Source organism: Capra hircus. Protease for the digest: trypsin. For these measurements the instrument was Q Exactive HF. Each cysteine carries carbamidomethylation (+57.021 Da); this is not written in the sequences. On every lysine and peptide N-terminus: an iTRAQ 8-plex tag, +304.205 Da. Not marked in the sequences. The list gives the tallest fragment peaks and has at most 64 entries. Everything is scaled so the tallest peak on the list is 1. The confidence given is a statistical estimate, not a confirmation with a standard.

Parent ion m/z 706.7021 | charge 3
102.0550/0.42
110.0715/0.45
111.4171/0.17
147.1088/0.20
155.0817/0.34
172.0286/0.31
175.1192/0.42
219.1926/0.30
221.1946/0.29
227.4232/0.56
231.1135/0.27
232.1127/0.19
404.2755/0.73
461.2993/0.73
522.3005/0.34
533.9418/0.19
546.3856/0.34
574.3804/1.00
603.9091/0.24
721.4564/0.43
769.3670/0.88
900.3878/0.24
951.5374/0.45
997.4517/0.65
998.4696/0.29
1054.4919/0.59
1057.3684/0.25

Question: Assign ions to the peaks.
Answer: 175.1192 [y1 +R] | 522.3005 [y4 +FIS] | 769.3670 [y6 +SC] | 900.3878 [y7 +M] | 997.4517 [y8 +P] | 1054.4919 [y9 +G] | 404.2755 [b1 +V] | 461.2993 [b2 +G] | 574.3804 [b3 +L] | 721.4564 [b4 +F] | 951.5374 [b6 +TE] | 546.3856 [a3] | 155.0817 [int GP] | 102.0550 [imm. E]

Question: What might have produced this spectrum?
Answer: VGLFTEIGPMSCFISR
How sure: very high, 99%